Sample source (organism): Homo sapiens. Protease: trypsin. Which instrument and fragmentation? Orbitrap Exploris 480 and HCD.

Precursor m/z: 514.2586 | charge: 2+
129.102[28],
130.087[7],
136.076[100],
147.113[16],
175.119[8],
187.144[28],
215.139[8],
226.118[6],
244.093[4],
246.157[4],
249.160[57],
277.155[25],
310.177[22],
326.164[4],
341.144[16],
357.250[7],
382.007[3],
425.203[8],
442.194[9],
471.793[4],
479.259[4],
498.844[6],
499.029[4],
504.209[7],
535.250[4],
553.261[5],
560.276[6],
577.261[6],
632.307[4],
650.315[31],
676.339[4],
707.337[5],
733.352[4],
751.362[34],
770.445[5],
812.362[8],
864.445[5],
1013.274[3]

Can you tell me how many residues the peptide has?
Length: 8 residues.

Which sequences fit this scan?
{"YLTPQDYK": "high, 99%"}

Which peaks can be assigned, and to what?
  129.102 y1-H2O
  130.087 y1-NH3
  136.076 imm. Y
  147.113 y1
  187.144 internal LT-CO
  215.139 internal LT
  226.118 internal PQ
  244.093 internal QD
  249.160 a2
  277.155 b2
  310.177 y2
  341.144 internal PQD
  425.203 y3
  442.194 internal TPQD
  504.209 internal PQDY
  535.250 y4-H2O
  553.261 y4
  632.307 y5-H2O
  650.315 y5
  733.352 y6-H2O
  751.362 y6
  864.445 y7